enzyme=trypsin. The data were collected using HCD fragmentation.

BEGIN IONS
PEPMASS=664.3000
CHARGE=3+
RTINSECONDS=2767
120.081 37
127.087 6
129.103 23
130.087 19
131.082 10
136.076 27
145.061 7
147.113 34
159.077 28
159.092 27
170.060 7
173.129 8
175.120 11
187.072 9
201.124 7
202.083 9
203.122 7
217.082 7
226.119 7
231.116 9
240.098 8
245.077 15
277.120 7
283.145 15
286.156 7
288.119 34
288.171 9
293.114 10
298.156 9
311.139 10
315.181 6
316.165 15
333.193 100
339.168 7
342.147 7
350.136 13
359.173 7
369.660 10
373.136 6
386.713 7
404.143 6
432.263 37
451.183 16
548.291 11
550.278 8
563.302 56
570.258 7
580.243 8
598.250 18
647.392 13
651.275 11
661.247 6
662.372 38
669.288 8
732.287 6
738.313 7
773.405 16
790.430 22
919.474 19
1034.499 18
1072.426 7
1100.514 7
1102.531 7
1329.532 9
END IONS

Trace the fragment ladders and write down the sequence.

The precursor is at m/z 664.3000, its charge is 3+, and its neutral mass is 1989.878 Da.

y-ion series, C-terminus onward, starting at 19.018 (water plus a proton):
y1 147.113: +128.095 = K
y2 333.193: +186.080 = W
y3 432.263: +99.070 = V
y4 563.302: +131.039 = M
y5 662.372: +99.070 = V
y6 790.430: +128.058 = Q
y7 919.474: +129.044 = E
y8 1034.499: +115.025 = D
Beyond the last y ion, up to the whole peptide (MH+): 956.39 = a gap, not read here

b ladder from the N-terminus, baseline proton = 1.007:
b2 159.077: +158.070 = possibly A + S, or G + T (order not shown)
b3 288.119: +129.042 = E
b4 451.183: +163.064 = Y
b5 598.250: +147.067 = F
b6 669.288: +71.038 = A
b(n) 1072.426: +403.138 = a gap, not read here
b(n) 1329.532: +257.106 = possibly A + W, or E + Q (order not shown)

b 669.288 plus y 1034.499 differs from the neutral mass plus two protons by 288.11 = possibly C(+57.02) + K, or C(+57.02) + Q (order not shown)

What the steps support is [158.070 Da]EYFA[288.11 Da]DEQVMVWK; they leave the rest open.

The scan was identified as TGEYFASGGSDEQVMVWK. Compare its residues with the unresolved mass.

Gap 158.070 -> TG (158.069)
Gap 288.11 -> SGGS (288.107)
The whole peptide comes to 1989.878 Da, against 1989.878 measured.

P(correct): 99%
Ion assignments: 120.081 imm F | 129.103 y1-H2O | 130.087 y1-NH3 | 131.082 a2 | 136.076 imm Y | 145.061 internal SG | 147.113 y1 | 159.077 b2 | 159.092 imm W | 187.072 internal GE | 202.083 internal SGG | 203.122 internal VM-CO | 217.082 internal DE-CO | 231.116 internal VM | 245.077 internal DE | 283.145 internal YF-CO | 286.156 internal VW | 288.119 b3 | 293.114 internal EY | 311.139 internal YF | 315.181 y2-H2O | 316.165 y2-NH3 | 333.193 y2 | 350.136 internal GEY | 359.173 internal QVM | 373.136 internal DEQ | 432.263 y3 | 451.183 b4 | 563.302 y4 | 570.258 a5 | 580.243 b5-H2O | 598.250 b5 | 651.275 b6-H2O | 662.372 y5 | 669.288 b6 | 738.313 b7-H2O | 773.405 y6-NH3 | 790.430 y6 | 919.474 y7 | 1034.499 y8 | 1072.426 b11 | 1329.532 b13